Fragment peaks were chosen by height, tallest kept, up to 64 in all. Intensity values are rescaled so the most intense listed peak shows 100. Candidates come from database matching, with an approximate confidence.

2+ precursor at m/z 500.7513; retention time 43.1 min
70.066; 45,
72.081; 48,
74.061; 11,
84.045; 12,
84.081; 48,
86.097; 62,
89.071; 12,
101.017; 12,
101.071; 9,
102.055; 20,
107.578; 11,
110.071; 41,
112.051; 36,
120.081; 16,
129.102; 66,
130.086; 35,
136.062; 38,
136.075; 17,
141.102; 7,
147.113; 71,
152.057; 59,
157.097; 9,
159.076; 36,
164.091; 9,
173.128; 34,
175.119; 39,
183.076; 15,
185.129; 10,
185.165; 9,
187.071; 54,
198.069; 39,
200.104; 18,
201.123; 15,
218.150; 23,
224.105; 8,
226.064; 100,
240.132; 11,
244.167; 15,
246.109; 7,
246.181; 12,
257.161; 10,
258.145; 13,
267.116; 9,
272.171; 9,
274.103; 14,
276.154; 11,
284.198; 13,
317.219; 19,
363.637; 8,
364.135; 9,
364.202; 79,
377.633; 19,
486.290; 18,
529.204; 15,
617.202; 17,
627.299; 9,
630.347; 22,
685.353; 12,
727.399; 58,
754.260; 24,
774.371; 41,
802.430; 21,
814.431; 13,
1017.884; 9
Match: DASPGSPLEK, probability 0.99
Precursor error: +0.8 ppm
Share of listed intensity explained: 43%
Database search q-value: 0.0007
Protein's organism: Mus musculus
Order not fixed by the main ion series: D1-A2, G5-S6, P7-L8
Marked peaks: 70.066 immonium P | 84.045 immonium E-H2O | 84.081 immonium K-NH3 | 86.097 immonium L/I | 102.055 immonium E | 129.102 y1-H2O | 130.086 y1-NH3 | 147.113 y1 | 159.076 a2 | 187.071 b2 | 246.109 a3 | 258.145 y2-H2O | 274.103 b3 | 276.154 y2 | 364.202 y7²⁺ | 486.290 y4 | 630.347 y6 | 727.399 y7 | 814.431 y8

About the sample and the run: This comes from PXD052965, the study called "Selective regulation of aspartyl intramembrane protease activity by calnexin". The sample was obtained from Mus musculus. Testis lysed in 0.5% DDM, anti-SPPL2c sepharose immunoprecipitation, on-bead trypsin then Lys-C digestion, C18 desalting; nanoLC (120 min gradient) on Q Exactive HF, DDA Top10; Progenesis QIP label-free quantification. The peptides result from digestion with trypsin. The peptides were measured on Q Exactive HF.